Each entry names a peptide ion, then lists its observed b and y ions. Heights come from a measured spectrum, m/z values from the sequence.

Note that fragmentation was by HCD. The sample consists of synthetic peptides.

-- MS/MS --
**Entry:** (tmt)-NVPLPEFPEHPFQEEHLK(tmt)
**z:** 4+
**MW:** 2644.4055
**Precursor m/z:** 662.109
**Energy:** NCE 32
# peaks
[313.713,16.0] <y3++>
[344.213,10.0] <b1+>
[376.276,33.0] <y1+>
[378.234,8.0] <y4++>
[419.566,2.0] <y8+++>
[442.756,1.0] <y5++>
[443.282,98.0] <b2+>
[465.252,14.0] <y9+++>
[489.360,28.0] <y2+>
[506.785,3.0] <y6++>
[540.334,5.0] <b3+>
[540.617,46.0] <y11+++>
[580.319,7.0] <y7++>
[589.640,34.0] <y12+++>
[626.419,14.0] <y3+>
[628.845,73.0] <y8++>
[653.418,100.0] <b4+>
[665.005,28.0] <y14+++>
[695.372,4.0] <b10++>
[697.375,20.0] <y9++>
[719.692,3.0] <b16+++>
[755.461,4.0] <y4+>
[761.896,7.0] <y10++>
[810.423,57.0] <y11++>
[879.514,32.0] <b6+>
[883.957,12.0] <y12++>
[945.983,3.0] <b14++>
[948.478,4.0] <y13++>
[997.004,18.0] <y14++>
[1010.504,5.0] <b15++>
[1012.562,1.0] <y6+>
[1026.582,12.0] <b7+>
[1159.631,1.0] <y7+>
[1252.677,3.0] <b9+>
[1256.684,8.0] <y8+>

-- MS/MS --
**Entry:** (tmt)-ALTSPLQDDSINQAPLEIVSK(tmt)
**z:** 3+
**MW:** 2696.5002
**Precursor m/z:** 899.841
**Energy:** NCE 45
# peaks
[301.207,58.0] <b1+>
[376.276,73.0] <y1+>
[414.291,56.0] <b2+>
[463.308,69.0] <y2+>
[515.339,56.0] <b3+>
[562.376,45.0] <y3+>
[602.371,100.0] <b4+>
[675.460,20.0] <y4+>
[699.424,4.0] <b5+>
[804.503,12.0] <y5+>
[812.508,32.0] <b6+>
[917.587,4.0] <y6+>
[940.567,8.0] <b7+>
[1014.640,17.0] <y7+>
[1055.593,9.0] <b8+>
[1170.620,9.0] <b9+>
[1257.652,4.0] <b10+>

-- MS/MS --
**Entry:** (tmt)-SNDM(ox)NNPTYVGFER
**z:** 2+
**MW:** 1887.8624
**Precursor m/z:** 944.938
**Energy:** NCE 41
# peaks
[175.119,70.0] <y1+>
[304.162,11.0] <y2+>
[317.202,28.0] <b1+>
[431.245,21.0] <b2+>
[451.230,6.0] <y3+>
[508.251,23.0] <y4+>
[546.272,100.0] <b3+>
[607.320,16.0] <y5+>
[672.306,14.0] <y11++>
[693.307,4.0] <b4+>
[770.383,18.0] <y6+>
[807.350,4.0] <b5+>
[871.431,5.0] <y7+>
[921.393,7.0] <b6+>
[968.484,32.0] <y8+>
[1082.526,9.0] <y9+>
[1119.494,1.0] <b8+>
[1196.569,12.0] <y10+>